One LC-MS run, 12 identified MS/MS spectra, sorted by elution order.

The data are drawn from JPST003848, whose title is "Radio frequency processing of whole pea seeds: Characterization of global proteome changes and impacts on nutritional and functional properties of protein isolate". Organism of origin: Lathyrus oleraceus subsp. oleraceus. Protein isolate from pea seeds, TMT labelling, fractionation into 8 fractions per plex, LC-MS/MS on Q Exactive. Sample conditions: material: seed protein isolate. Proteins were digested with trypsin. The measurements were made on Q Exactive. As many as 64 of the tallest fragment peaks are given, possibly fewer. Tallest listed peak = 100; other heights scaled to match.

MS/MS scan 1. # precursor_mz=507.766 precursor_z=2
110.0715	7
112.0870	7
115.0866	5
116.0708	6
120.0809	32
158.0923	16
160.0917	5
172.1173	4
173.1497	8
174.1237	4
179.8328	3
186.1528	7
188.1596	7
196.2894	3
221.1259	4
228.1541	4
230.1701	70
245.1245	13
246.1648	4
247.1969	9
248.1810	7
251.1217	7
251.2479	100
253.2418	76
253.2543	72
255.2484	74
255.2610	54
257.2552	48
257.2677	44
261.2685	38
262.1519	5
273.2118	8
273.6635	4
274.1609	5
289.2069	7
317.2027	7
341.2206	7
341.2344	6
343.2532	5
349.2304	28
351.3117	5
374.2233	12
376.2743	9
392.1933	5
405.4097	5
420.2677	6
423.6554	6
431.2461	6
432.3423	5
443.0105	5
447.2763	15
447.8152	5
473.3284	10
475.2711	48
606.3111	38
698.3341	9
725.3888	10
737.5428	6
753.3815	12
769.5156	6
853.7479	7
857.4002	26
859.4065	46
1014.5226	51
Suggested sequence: (+229.16)-SGTMFSR
Conf.: 0.95
Close rivals: none close
Peak assignments:
230.1701: whole tag
1014.5226: prec
475.2711: b3
606.3111: b4
120.0809: imm(F)
158.0923: y1-NH3
447.2763: a3
245.1245: y2-NH3
374.2233: b2
753.3815: b5
725.3888: a5
698.3341: y6
112.0870: imm(R-NH3)
317.2027: b1
289.2069: a1
392.1933: y3-NH3
262.1519: y2

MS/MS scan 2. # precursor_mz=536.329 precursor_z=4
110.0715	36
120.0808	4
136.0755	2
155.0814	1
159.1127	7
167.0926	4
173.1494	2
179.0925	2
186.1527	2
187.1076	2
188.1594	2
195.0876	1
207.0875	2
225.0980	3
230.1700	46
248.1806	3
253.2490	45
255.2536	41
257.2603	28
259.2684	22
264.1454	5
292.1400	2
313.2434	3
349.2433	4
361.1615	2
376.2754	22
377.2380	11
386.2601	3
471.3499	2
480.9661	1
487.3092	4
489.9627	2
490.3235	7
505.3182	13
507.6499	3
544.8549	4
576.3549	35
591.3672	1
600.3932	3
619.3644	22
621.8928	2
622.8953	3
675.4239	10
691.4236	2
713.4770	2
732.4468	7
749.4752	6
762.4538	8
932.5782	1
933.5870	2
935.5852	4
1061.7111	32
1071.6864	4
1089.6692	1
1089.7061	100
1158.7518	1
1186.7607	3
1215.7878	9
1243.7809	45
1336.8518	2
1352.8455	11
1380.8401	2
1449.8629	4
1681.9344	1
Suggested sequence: (+229.16)-FLELK(+229.16)PGHSVAEK(+229.16)
Conf.: 0.99
Close rivals: none close
Peak assignments:
1089.7061: b5
230.1700: whole tag
1243.7809: b7
110.0715: imm(H)
576.3549: y3
1061.7111: a5
619.3644: b3
376.2754: y1
505.3182: y2
1352.8455: a8
377.2380: b1
675.4239: y4
1215.7878: a7
762.4538: y5
732.4468: b4
490.3235: b2
159.1127: int. SV-CO
1449.8629: b9-H2O
167.0926: int. GH-CO
120.0808: imm(F)
487.3092: y2-H2O
1071.6864: b5-H2O
349.2433: a1
1186.7607: b6
600.3932: int. ELK(+229.16)
225.0980: int. HS
187.1076: int. SV
471.3499: int. LK(+229.16)
1380.8401: b8
713.4770: int. LELK(+229.16)
489.9627: b9+++
292.1400: int. PGH
207.0875: int. HS-H2O
195.0876: int. GH
155.0814: int. PG
591.3672: a3

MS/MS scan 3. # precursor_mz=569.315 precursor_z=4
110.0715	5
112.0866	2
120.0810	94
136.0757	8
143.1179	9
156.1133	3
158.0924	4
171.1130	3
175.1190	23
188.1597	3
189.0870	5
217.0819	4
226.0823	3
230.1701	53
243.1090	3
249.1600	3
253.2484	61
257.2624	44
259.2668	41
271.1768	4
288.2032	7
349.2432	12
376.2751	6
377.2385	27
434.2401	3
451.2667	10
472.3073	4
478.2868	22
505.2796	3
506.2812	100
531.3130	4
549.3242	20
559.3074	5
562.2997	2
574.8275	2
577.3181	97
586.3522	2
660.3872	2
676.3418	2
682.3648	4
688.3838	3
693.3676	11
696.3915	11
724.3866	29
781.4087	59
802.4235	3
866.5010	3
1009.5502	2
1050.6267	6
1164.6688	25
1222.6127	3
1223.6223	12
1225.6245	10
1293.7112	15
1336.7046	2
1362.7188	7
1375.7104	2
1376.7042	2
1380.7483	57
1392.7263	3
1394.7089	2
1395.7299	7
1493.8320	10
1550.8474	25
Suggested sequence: (+229.16)-FEAFGLSENK(+229.16)NQYLR
Conf.: 0.99
Close rivals: none close
Peak assignments:
506.2812: b2
577.3181: b3
120.0810: imm(F)
781.4087: b5
1380.7483: y9
230.1701: whole tag
724.3866: b4
377.2385: b1
1550.8474: y11
1164.6688: y7
175.1190: y1
478.2868: a2
549.3242: a3
1293.7112: y8
349.2432: a1
696.3915: a4
693.3676: y5
1493.8320: y10
451.2667: y3
143.1179: int. GL-CO
136.0757: imm(Y)
288.2032: y2
1050.6267: y6
559.3074: b3-H2O
189.0870: int. SE-CO
217.0819: int. SE
271.1768: y2-NH3
472.3073: int. NK(+229.16)
682.3648: y9-NH3++
158.0924: y1-NH3
434.2401: y3-NH3
243.1090: int. NQ
688.3838: int. SENK(+229.16)
171.1130: int. GL
676.3418: y5-NH3
112.0866: imm(R-NH3)
586.3522: int. NK(+229.16)N
562.2997: y4-NH3

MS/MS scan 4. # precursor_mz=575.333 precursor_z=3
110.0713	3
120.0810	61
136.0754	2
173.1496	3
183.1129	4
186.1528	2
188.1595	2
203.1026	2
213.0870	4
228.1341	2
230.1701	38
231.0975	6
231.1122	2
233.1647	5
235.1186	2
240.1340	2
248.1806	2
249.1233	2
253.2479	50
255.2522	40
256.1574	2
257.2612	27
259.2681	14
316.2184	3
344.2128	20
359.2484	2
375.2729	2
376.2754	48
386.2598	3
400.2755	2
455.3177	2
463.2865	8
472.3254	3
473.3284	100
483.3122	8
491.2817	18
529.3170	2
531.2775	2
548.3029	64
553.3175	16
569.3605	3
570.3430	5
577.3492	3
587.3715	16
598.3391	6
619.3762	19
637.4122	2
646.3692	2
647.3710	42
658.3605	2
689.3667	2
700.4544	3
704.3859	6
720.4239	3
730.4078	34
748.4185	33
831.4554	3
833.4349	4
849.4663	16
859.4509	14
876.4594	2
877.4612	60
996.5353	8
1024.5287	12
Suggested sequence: (+229.16)-NFGVTEFINPK(+229.16)
Conf.: 0.99
Close rivals: none close
Peak assignments:
473.3284: y2
548.3029: b3
120.0810: imm(F)
877.4612: b6
376.2754: y1
647.3710: b4
230.1701: whole tag
730.4078: b5-H2O
748.4185: b5
344.2128: b1
619.3762: a4
491.2817: b2
587.3715: y3
849.4663: a6
859.4509: b6-H2O
1024.5287: b7
463.2865: a2
996.5353: a7
231.0975: int. TE
570.3430: y3-NH3
213.0870: int. TE-H2O
720.4239: a5
700.4544: y4
316.2184: a1
569.3605: y3-H2O
359.2484: y1-NH3
203.1026: int. TE-CO
228.1341: int. IN
455.3177: y2-H2O
531.2775: b3-NH3

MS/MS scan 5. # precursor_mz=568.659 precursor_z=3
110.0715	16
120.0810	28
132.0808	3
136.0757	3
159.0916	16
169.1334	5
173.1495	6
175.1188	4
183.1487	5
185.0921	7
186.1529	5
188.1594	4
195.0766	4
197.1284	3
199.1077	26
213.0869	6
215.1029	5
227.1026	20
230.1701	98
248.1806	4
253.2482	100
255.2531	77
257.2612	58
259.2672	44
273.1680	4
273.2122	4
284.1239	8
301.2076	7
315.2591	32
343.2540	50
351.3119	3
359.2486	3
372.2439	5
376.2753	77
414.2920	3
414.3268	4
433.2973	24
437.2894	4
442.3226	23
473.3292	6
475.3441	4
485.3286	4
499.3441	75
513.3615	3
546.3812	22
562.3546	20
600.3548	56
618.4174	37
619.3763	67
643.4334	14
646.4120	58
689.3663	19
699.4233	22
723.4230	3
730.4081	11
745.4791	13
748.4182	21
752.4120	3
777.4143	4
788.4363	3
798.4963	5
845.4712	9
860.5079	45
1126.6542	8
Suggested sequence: [+229.1629]-AAIDVVC[+45.9877]NPLGK[+229.1629]
Conf.: 0.90
Close rivals: none close
Peak assignments:
230.1701: whole tag
376.2753: y1
600.3548: b4
433.2973: y2
699.4233: b5
546.3812: y3
643.4334: y4
301.2076: b1
798.4963: b6
372.2439: b2
485.3286: b3
273.2122: a1
359.2486: y1-NH3
Probable second peptide in the scan: (+229.16)-IVGFVDPEGWK(+229.16) (3+), giving b2 442.3226, b3 499.3441, y2 562.3546, y3 619.3763, b4 646.4120, b5 745.4791, y4 748.4182, y5 845.4712, b6 860.5079

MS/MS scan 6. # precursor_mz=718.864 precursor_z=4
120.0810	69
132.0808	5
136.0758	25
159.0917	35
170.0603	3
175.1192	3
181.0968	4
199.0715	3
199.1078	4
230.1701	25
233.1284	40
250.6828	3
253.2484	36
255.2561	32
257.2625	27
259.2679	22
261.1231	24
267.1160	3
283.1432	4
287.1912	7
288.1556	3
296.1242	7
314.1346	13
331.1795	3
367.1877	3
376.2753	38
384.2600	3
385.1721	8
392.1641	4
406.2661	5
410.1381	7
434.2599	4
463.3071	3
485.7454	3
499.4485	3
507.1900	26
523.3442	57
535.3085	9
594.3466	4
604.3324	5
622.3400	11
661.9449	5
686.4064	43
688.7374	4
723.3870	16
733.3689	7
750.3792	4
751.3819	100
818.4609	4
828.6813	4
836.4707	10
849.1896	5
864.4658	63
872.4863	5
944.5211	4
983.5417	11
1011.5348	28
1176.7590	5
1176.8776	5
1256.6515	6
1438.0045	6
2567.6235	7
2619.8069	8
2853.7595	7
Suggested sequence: (+229.16)-GFTSELFVPYMDPTDAWYFK(+229.16)
Conf.: 0.99
Close rivals: none close
Peak assignments:
751.3819: b5
120.0810: imm(F)
864.4658: b6
523.3442: y2
686.4064: y3
233.1284: int. PY-CO
376.2753: y1
159.0917: imm(W)
1011.5348: b7
507.1900: int. PYMD
230.1701: whole tag
136.0758: imm(Y)
261.1231: int. PY
723.3870: a5
314.1346: int. DPT
983.5417: a7
622.3400: b4
836.4707: a6
535.3085: b3
385.1721: int. PTDA
733.3689: b5-H2O
410.1381: int. YMD
287.1912: b1
296.1242: int. DPT-H2O
1256.6515: y8
872.4863: y4
406.2661: a2
604.3324: b4-H2O
434.2599: b2
594.3466: a4
392.1641: int. PYM
181.0968: int. PT-H2O
199.1078: int. PT

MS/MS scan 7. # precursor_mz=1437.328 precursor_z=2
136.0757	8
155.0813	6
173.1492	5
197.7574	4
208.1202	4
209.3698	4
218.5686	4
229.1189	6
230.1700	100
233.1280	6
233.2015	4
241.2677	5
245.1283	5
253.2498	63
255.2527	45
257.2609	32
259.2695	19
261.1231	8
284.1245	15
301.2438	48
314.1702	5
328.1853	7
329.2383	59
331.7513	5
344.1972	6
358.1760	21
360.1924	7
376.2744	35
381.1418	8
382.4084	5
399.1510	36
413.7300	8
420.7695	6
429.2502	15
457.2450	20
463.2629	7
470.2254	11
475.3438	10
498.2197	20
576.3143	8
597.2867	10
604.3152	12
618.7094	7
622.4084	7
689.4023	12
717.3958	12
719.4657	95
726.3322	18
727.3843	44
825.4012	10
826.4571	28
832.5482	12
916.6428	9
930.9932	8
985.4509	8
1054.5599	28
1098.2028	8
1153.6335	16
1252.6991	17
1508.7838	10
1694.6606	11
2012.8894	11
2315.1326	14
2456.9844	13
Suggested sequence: (+229.16)-VPGEDVVEVVVSPPYVFLPFVK(+229.16)
Conf.: 0.99
Close rivals: none close
Peak assignments:
230.1700: whole tag
719.4657: y4
329.2383: b1
301.2438: a1
727.3843: b5
399.1510: int. PGED
376.2744: y1
826.4571: b6
1054.5599: b8
358.1760: int. PPY
498.2197: int. PGEDV
457.2450: int. PPYV
1252.6991: b10
1153.6335: b9
284.1245: int. PGE
604.3152: int. PPYVF
717.3958: int. PPYVFL
832.5482: y5
597.2867: int. PGEDVV
475.3438: y2
136.0757: imm(Y)
622.4084: y3
360.1924: int. PYV
328.1853: int. VVE
344.1972: int. PFV
314.1702: int. DVV

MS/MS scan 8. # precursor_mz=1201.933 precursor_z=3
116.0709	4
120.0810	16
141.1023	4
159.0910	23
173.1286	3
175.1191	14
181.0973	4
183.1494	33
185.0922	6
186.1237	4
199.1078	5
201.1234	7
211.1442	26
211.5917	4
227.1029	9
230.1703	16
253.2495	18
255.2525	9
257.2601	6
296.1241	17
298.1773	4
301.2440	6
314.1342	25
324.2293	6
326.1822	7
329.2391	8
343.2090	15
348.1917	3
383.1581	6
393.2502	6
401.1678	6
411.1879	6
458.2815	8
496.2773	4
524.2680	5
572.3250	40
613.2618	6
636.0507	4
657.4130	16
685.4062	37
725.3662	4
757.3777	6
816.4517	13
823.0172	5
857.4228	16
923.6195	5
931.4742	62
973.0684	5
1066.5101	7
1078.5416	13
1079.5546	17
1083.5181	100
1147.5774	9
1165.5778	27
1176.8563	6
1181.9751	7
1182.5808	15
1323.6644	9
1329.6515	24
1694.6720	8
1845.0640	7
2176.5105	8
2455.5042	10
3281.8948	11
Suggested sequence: (+229.16)-VENIMDFSWSPTDPIISLFVPETGGGNQPAR
Conf.: 0.90
Close rivals: none close
Peak assignments:
1083.5181: y11
931.4742: b6
572.3250: b3
685.4062: b4
183.1494: int. PI-CO
1165.5778: b8
211.1442: int. PI
314.1342: int. PTD
1329.6515: y13
159.0910: imm(W)
296.1241: int. PTD-H2O
1079.5546: b7 isotope
857.4228: y9
230.1703: whole tag
657.4130: a4
120.0810: imm(F)
343.2090: y3
1182.5808: y12
175.1191: y1
816.4517: b5
1078.5416: b7
227.1029: int. PE
329.2391: b1
458.2815: b2
326.1822: y3-NH3
201.1234: int. IS
401.1678: int. SPTD
185.0922: int. SP
411.1879: int. PTDP
324.2293: int. PII
301.2440: a1
199.1078: int. PT
524.2680: int. PTDPI
181.0973: int. PT-H2O
173.1286: int. IS-CO
348.1917: int. SLF

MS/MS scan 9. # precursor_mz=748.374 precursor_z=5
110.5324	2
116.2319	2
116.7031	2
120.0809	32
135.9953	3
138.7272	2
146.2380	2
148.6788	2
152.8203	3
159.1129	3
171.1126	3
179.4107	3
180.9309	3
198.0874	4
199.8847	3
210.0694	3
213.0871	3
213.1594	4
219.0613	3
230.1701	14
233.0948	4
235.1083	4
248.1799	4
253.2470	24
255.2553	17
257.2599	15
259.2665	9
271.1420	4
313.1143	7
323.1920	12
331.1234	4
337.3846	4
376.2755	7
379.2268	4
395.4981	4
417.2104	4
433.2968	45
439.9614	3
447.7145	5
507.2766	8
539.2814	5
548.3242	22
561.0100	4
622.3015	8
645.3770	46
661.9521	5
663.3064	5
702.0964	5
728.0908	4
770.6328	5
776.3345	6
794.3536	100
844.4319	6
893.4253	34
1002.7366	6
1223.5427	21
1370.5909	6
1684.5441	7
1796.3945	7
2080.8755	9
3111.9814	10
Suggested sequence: [+229.1629]-NYDGDVQSDFLAQGFGSLGLMTSVLVC[+45.9877]PDGK[+229.1629]
Conf.: 0.90
Close rivals: none close
Peak assignments:
794.3536: b5
645.3770: y4
433.2968: y2
893.4253: b6
120.0809: imm(F)
548.3242: y3
1223.5427: b9
230.1701: whole tag
323.1920: y4++
507.2766: b2
622.3015: b3
376.2755: y1
313.1143: int. QSD-H2O
776.3345: b5-H2O
233.0948: int. MT
331.1234: int. QSD
213.1594: int. VL
213.0871: int. PD
171.1126: int. LG

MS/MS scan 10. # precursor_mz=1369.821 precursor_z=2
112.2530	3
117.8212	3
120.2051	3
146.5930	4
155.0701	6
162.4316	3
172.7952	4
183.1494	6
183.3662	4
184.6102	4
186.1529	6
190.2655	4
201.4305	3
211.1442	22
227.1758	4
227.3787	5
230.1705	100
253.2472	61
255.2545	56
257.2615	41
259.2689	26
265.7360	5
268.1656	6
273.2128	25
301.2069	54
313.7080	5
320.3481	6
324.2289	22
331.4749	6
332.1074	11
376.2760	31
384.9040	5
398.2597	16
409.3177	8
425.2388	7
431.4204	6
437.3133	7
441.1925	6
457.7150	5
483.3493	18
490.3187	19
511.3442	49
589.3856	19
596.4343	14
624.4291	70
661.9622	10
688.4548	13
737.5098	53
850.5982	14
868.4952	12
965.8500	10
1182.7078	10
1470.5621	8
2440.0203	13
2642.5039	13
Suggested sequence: (+229.16)-APLLIISEDITGEALATLVVNK(+229.16)
Conf.: 0.90
Close rivals: none close
Peak assignments:
230.1705: whole tag
624.4291: b4
301.2069: b1
737.5098: b5
511.3442: b3
376.2760: y1
273.2128: a1
211.1442: int. PL
324.2289: int. PLL
490.3187: y2
589.3856: y3
483.3493: a3
398.2597: b2
596.4343: a4
850.5982: b6
688.4548: y4
332.1074: int. SED
437.3133: int. PLLI
183.1494: int. PL-CO
227.1758: int. LL

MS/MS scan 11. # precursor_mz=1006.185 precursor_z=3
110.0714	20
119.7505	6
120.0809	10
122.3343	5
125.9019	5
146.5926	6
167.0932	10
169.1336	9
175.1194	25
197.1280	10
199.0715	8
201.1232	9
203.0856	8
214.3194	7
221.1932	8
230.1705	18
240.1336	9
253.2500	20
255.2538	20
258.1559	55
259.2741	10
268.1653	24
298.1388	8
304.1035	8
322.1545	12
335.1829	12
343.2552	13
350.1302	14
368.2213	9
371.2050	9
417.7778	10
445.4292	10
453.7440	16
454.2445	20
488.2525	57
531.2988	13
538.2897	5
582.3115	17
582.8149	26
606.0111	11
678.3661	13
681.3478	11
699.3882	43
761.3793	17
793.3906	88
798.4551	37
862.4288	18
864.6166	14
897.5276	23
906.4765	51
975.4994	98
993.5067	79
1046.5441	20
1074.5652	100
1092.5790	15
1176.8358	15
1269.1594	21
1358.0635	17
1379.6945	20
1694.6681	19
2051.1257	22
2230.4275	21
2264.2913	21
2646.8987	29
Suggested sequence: (+229.16)-ETAFDISVASEIMAVLALTTSLSDM(+15.99)R
Conf.: 0.85
Close rivals: none close
Peak assignments:
1074.5652: b8-H2O
975.4994: b7-H2O
793.3906: b5
993.5067: b7
258.1559: y2-CH4SO
906.4765: b6
175.1194: y1
1046.5441: y10-CH4SO
1379.6945: b11
230.1705: whole tag
862.4288: y8-CH4SO
761.3793: y7-CH4SO
1092.5790: b8
678.3661: b4
531.2988: b3
322.1545: y2
120.0809: imm(F)

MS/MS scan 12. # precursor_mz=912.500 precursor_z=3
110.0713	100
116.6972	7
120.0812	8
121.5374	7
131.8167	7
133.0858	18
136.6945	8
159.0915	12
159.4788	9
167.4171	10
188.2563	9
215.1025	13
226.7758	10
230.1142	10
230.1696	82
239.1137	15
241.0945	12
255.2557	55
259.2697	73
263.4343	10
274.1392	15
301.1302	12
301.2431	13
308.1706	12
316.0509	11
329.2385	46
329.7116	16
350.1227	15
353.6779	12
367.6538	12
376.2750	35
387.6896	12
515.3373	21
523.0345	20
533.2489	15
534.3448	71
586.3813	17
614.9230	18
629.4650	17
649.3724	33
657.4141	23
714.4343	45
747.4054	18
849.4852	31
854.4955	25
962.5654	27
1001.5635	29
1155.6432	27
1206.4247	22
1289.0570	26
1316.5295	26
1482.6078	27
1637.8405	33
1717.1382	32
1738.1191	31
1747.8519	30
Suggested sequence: (+229.16)-VVSAAGWTATHYATQLTVDGTK(+229.16)
Conf.: 0.99
Close rivals: none close
Peak assignments:
110.0713: imm(H)
230.1696: whole tag
534.3448: y3
329.2385: b1
714.4343: b6
376.2750: y1
649.3724: y4
849.4852: y6
1001.5635: b8
1155.6432: b10-H2O
962.5654: y7
657.4141: b5
515.3373: b3
586.3813: b4
274.1392: int. TAT
301.2431: a1
159.0915: imm(W)
230.1142: int. SAA